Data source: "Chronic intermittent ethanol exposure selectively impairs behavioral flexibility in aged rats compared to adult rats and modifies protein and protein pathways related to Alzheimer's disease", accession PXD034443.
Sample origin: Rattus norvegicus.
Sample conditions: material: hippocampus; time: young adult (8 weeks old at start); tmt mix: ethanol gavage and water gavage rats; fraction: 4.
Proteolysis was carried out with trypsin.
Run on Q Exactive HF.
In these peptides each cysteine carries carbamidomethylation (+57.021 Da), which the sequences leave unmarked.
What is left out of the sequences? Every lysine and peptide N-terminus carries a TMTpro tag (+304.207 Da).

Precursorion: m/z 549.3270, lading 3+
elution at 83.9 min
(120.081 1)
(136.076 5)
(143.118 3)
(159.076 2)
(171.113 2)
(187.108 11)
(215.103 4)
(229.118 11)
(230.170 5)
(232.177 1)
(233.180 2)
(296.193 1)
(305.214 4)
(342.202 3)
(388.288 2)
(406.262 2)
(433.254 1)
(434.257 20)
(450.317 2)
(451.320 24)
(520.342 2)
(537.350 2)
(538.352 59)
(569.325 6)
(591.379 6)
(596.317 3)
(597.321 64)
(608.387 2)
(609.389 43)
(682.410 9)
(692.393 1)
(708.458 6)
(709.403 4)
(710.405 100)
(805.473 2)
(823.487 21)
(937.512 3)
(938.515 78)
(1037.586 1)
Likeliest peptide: EYLIDVASK
Reliability: 99%
Modifications: only the fixed ones
Formula: C63[13C]14H126N12[15N]4O22
Calculated mass: 1644.9584 Da
Intensity explained: 94%
Bond coverage: 8 of 8
Protein match: Wolframin ER transmembrane glycoprotein (Wfs1, E9PT53)
Position in protein: 356-364
Taxon: Rattus norvegicus
Order not fixed by the main ion series: none
Interpreted peaks: [(451.320, "y1"), (538.352, "y2"), (609.389, "y3"), (708.458, "y4"), (434.257, "b1"), (597.321, "b2"), (710.405, "b3"), (823.487, "b4"), (938.515, "b5"), (1037.586, "b6"), (520.342, "y2-18"), (591.379, "y3-18"), (296.193, "y3-18(2+)"), (692.393, "b3-18"), (805.473, "b4-18"), (406.262, "a1"), (569.325, "a2"), (682.410, "a3"), (143.118, "VA-28 internal"), (159.076, "AS internal"), (171.113, "VA internal"), (187.108, "DV-28 internal"), (215.103, "DV internal"), (229.118, "ID internal"), (342.202, "LID internal"), (136.076, "Y immonium"), (305.214, "whole tag")]